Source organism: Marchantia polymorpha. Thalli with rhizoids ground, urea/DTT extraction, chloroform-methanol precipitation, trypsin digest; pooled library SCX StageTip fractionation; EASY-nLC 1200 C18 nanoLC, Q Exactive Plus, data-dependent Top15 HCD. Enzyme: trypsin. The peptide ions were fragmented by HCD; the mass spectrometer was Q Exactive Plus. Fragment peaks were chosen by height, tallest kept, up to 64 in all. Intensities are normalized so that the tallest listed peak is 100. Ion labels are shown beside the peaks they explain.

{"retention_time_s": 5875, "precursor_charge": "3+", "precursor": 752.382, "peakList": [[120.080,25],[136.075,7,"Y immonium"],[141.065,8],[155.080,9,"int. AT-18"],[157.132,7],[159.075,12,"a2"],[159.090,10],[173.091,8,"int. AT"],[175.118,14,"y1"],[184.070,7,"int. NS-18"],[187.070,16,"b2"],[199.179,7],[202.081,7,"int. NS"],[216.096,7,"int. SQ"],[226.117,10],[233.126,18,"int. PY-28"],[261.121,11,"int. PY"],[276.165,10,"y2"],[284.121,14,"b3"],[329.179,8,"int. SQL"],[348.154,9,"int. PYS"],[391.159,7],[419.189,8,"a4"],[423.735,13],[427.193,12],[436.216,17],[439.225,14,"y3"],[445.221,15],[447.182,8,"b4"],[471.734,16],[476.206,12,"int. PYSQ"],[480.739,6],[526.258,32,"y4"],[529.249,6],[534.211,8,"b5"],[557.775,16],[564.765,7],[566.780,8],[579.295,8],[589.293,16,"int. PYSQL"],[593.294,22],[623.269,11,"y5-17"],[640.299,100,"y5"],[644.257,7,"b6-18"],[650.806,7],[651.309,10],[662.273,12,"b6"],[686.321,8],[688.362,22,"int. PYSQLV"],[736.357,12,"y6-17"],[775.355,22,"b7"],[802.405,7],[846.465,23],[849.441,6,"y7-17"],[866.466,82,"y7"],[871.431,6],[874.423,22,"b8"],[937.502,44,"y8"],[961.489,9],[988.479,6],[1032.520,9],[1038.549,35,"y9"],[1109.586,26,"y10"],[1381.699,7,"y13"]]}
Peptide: ADPYSQLVNSAATAILNSYTR (99%)
Modified residues: none | Theoretical neutral mass: 2254.1230 Da | Neutral mass: 2254.124 Da | Order not fixed by the main ion series: A1-D2, N9-A11